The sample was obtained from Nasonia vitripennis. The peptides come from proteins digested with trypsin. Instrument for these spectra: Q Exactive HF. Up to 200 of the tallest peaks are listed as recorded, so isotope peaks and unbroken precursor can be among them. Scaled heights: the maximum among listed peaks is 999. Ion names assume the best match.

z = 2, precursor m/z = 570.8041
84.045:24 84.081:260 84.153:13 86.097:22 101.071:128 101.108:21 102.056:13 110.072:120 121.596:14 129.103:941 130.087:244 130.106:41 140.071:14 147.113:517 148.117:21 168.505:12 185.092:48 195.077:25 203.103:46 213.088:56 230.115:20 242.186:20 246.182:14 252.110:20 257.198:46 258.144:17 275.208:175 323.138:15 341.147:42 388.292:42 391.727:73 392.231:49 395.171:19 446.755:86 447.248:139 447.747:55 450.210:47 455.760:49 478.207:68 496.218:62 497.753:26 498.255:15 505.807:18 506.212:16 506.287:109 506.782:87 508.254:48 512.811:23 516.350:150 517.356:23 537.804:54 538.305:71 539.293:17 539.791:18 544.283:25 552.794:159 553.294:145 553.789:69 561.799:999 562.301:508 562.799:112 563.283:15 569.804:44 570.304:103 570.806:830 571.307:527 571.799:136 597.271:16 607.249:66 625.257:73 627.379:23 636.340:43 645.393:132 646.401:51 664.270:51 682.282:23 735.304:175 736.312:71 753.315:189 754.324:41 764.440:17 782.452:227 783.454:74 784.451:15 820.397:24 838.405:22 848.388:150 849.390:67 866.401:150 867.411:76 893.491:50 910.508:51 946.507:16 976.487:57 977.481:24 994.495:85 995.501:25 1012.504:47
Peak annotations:
y1	147.113
y2	275.208
y3	388.292
y5	516.350
y6	645.393
y7	782.452
y7(2+)	391.727
y8	910.508
y8(2+)	455.760
y9(2+)	506.287
b4	496.218
b5	625.257
b6	682.282
b7	753.315
b8	866.401
b9	994.495
b9(2+)	497.753
y1-H2O	129.103
y1-NH3	130.087
y2-H2O	257.198
y6-H2O	627.379
y7-H2O	764.440
y8-NH3	893.491
y8-H2O(2+)	446.755
y8-NH3(2+)	447.248
b2-H2O	213.088
b3-H2O	341.147
b4-H2O	478.207
b5-H2O	607.249
b6-H2O	664.270
b7-H2O	735.304
b8-H2O	848.388
b9-H2O	976.487
a1	102.056
a2	203.103
a8	838.405
precursor-H2O(2+)	561.799
precursor(2+)	570.806
int. TQ	230.115
int. LK	242.186
immonium E-H2O	84.045
immonium K-NH3	84.081
immonium L/I	86.097
immonium Q	101.071
immonium K	101.108
immonium H	110.072
y1-H2O 13C	130.106
y1 13C	148.117
y7(2+) 13C	392.231
y8-NH3(2+) 13C	447.747
b9(2+) 13C	498.255
y5 13C	517.356
precursor-H2O(2+) 13C	562.301
precursor-H2O(2+) 13C2	562.799
precursor(2+) 13C	571.307
y6 13C	646.401
b7-H2O 13C	736.312
b7 13C	754.324
y7 13C	783.454
y7 13C2	784.451
b8-H2O 13C	849.390
b8 13C	867.411
b9 13C	995.501
Sequence: ETQHEGALKK (very strong)
Modifications: none; Precursor mass error: +0.1 ppm; Share of listed intensity explained: 85%; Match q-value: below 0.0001; Residues whose order the peaks leave open: none